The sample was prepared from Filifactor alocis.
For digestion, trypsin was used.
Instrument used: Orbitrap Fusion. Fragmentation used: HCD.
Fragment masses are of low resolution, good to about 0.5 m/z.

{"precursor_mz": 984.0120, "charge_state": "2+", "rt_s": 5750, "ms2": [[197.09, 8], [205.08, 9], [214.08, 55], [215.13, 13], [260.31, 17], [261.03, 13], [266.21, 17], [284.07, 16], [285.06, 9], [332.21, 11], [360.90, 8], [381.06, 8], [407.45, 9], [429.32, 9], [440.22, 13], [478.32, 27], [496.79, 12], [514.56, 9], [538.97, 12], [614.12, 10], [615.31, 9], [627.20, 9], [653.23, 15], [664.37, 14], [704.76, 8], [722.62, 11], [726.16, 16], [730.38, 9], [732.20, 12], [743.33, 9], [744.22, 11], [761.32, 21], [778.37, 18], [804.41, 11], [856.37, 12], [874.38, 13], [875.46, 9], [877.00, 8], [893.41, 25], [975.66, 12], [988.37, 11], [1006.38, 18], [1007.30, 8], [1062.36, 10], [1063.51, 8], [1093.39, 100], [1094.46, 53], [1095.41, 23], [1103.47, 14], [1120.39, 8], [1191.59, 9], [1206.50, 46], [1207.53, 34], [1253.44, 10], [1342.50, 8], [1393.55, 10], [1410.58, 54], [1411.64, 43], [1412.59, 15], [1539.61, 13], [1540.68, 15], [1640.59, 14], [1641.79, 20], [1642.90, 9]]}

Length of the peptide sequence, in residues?
Residue count: 18.

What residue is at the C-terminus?
The residue is lysine (K).

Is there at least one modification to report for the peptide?
No reportable modification.

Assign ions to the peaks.
b2-NH3 (197.09); b2 (214.08); y2 (260.31); y3 (407.45); y4 (478.32); b6 (614.12); y6 (664.37); b7-H2O (743.33); b7-NH3 (744.22); b7 (761.32); y7 (778.37); b8-H2O (856.37); b8 (874.38); b8 M+1 (875.46); y8 (893.41); y9-H2O (988.37); y9 (1006.38); y9 M+1 (1007.30); y10 (1093.39); y10 M+1 (1094.46); y11 (1206.50); y11 M+1 (1207.53); b13-H2O (1342.50); y13-NH3 (1393.55); y13 (1410.58); y13 M+1 (1411.64); y14 (1539.61); y14 M+1 (1540.68); y15 (1640.59)

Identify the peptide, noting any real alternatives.
VNLTEGFISIDNGEAFLK, almost certain

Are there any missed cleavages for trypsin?
No missed sites.